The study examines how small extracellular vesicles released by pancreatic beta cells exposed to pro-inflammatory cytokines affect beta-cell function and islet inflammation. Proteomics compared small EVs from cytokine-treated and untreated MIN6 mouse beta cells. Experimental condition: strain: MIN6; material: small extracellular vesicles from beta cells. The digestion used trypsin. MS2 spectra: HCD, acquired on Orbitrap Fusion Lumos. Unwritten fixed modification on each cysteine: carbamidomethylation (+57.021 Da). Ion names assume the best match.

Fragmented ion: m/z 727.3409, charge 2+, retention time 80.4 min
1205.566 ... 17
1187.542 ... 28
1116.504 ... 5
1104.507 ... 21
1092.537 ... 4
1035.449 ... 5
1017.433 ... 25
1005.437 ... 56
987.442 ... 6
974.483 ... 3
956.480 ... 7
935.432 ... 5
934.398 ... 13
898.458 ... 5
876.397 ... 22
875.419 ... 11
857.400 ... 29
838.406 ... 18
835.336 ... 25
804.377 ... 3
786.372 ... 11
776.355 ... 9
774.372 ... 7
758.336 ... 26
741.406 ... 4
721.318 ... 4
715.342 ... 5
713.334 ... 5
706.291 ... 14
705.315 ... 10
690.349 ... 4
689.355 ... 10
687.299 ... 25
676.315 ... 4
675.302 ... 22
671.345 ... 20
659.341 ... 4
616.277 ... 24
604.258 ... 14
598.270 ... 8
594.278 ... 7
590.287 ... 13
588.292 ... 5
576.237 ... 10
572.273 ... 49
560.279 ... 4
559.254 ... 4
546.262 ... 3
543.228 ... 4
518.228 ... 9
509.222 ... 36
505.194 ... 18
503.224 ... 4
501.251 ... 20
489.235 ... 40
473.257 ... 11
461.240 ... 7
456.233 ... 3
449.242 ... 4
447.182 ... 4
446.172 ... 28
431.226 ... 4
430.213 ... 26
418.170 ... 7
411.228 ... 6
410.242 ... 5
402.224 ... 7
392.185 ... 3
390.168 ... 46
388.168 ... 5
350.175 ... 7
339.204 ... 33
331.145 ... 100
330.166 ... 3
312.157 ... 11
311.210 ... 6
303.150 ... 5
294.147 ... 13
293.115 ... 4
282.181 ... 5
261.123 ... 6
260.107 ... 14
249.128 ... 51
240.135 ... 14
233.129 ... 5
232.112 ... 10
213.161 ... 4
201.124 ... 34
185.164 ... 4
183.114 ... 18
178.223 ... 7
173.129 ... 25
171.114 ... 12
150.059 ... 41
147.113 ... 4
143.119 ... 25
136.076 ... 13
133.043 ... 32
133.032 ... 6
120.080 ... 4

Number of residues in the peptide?
Residues: 13.

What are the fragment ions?
y1 +M 150.059; y2 +V 249.128; y3 +T 350.175; y4 +V 449.242; y7 +PYE 838.406; b2 +GI 171.114; b3 +C 331.145; b4 +V 430.213; b5 +A 501.251; b6 +D 616.277; b7 +P 713.334; b8 +Y 876.397; b9 +E 1005.437; b10 +V 1104.507; b11 +T 1205.566; y5-H2O 560.279; b6-H2O 598.270; b11-H2O 1187.542; a2 143.119; a3 303.150; a5 473.257; internal-EVT-H2O 312.157; internal-EVT 330.166; internal-PYE 390.168; internal-YEV 392.185; internal-CVAD 446.172; internal-PYEV 489.235; internal-DPYE 505.194; internal-PYEVT 590.287; internal-PYEVTV 689.355; imm(C(cam)) 133.043; imm(Y) 136.076

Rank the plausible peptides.
GICVADPYEVTVM [0.99]